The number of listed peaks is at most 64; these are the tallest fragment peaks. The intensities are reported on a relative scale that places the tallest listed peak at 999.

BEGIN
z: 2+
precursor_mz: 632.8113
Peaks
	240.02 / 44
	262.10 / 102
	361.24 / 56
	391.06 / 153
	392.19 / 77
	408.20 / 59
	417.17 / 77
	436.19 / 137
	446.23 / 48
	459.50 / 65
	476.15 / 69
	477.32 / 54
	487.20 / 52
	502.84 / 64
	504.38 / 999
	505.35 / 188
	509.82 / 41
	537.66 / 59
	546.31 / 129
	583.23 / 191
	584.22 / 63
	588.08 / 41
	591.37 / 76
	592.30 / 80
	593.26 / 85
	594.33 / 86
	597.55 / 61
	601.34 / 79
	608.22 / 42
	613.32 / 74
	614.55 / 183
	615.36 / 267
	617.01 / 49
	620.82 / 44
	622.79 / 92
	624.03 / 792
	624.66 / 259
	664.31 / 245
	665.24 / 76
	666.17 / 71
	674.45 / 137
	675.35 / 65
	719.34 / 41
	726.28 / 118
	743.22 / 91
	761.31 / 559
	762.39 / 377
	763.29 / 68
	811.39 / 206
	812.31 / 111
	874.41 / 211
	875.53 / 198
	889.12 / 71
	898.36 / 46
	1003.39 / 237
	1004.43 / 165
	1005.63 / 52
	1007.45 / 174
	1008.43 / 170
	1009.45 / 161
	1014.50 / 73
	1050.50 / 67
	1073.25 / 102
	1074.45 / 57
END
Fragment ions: y3 +LER (417.17), y4 +E (546.31), y5 +Q (674.45), y6 +S (761.31), y7 +I (874.41), y8 +E (1003.39), b2 +FN (262.10), b3 +E (391.06), b4 +I (504.38), b5 +S (591.37), b6 +Q (719.34), b4-NH3 (487.20), a4 (476.15), precursor-H2O 2+ (624.03), b4 M+1 (505.35), y5 M+1 (675.35), y8 M+1 (1004.43)
Top candidate: FNEISQELER 0.99
Molecular formula: C54H85N15O20 | Intensity explained: 45% | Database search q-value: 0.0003 | Source protein: oligopeptidase A (KP509_12G069900, A0A8T2TK49)

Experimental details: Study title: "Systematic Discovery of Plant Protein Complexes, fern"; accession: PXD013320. The origin of the sample is Ceratopteris richardii. Experimental condition: run type: fraction series; material: frond extract; extract: native extract, size exclusion chromatography. The digest was prepared with trypsin. Instrument of acquisition: Orbitrap Fusion. Fragment tolerance: 0.5 m/z.